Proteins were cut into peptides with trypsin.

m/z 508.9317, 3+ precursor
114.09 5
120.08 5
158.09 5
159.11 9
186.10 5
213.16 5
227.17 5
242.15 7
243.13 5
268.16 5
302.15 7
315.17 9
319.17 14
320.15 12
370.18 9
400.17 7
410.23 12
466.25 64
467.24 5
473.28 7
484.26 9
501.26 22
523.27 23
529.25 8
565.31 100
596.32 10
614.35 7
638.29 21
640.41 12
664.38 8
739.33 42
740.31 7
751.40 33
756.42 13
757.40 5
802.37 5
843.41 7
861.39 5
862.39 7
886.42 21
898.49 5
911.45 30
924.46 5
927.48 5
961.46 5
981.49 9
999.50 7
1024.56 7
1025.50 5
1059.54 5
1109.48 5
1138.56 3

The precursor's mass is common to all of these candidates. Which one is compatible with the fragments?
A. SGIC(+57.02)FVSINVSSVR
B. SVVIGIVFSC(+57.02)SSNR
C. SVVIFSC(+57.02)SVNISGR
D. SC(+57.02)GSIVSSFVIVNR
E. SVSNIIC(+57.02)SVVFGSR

SVSNIIC(+57.02)SVVFGSR, choice E. Matched b and y ions by option: 0 for A, 0 for B, 1 for C, 0 for D and 9 for E.

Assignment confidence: secure
Peaks accounted for:
y5	565.31
y4	466.25
y7	751.40
y8	911.45
b5	501.26
y3	319.17
b4-H2O	370.18
y6	664.38
y3-NH3	302.15
b6	614.35
b8-H2O	843.41
immonium F	120.08
y1-NH3	158.09
b10	1059.54